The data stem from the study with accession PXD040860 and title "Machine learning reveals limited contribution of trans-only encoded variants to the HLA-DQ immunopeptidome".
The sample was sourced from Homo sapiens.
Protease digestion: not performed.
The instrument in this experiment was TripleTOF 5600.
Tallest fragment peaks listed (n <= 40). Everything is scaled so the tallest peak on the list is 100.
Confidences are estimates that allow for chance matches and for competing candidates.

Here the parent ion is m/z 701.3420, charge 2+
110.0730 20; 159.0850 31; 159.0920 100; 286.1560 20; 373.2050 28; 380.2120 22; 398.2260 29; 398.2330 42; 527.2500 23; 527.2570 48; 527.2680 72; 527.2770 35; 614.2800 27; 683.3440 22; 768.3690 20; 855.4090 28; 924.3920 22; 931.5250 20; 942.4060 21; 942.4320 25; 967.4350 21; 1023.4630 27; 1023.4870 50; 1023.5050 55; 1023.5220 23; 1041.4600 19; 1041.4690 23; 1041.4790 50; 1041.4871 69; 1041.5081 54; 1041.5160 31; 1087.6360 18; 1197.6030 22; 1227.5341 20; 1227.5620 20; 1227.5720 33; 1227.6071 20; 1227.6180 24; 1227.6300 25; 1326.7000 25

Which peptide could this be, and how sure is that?
LFHEPGSSSVWVG (high)

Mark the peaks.
159.09 [immonium W] | 1041.51 [b10] | 1023.49 [b10-H2O] | 527.26 [b4] | 1227.57 [b11] | 398.23 [b3] | 855.41 [b8] | 942.43 [b9] | 380.21 [b3-H2O] | 110.07 [immonium H] | 768.37 [b7]

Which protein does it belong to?
Semaphorin-7A (SEMA7A, O75326), residues 78 to 90.

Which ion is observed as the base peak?
The peak at m/z 159.0920 belongs to immonium W, i.e. the immonium ion of tryptophan.

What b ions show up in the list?
b3, b4, b7, b8, b9, b10 and b11.